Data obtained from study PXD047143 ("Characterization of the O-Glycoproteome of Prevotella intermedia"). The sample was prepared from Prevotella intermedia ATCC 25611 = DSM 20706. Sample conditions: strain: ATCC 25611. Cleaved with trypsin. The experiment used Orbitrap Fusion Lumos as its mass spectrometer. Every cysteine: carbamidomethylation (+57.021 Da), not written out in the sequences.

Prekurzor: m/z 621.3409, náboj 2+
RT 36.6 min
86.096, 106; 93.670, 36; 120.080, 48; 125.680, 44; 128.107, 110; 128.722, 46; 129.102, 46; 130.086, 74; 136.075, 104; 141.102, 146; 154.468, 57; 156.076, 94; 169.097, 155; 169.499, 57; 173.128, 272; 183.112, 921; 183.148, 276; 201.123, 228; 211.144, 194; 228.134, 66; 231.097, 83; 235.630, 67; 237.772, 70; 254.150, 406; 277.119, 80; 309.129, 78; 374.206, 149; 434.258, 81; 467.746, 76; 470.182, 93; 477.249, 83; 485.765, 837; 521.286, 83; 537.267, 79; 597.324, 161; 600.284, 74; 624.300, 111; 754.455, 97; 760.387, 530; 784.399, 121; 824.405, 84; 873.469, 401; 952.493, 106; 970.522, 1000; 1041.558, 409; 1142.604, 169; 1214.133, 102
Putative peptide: VTAPLYYSVTK
Confidence in the match: 99%
Molecular formula: C59H92N12O17
Theoretical neutral mass: 1240.6703 Da
Error: -2.5 ppm
Explained intensity: 81%
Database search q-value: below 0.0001
Ions assigned: y8 at 970.522, b2-H2O at 183.112, y8 2+ at 485.765, y6 at 760.387, y9 at 1041.558, b3-H2O at 254.150, y7 at 873.469, internal-PL-CO at 183.148, a2 at 173.128, b2 at 201.123, internal-PL at 211.144, y10 at 1142.604, y5 at 597.324, internal-AP at 169.097, internal-PLY at 374.206, internal-AP-CO at 141.102, internal-PLYYS at 624.300, imm L/I at 86.096, imm Y at 136.075, y8-NH3 2+ at 477.249, y9 2+ at 521.286, y4 at 434.258, internal-PLYY at 537.267, y1-NH3 at 130.086, y1-H2O at 129.102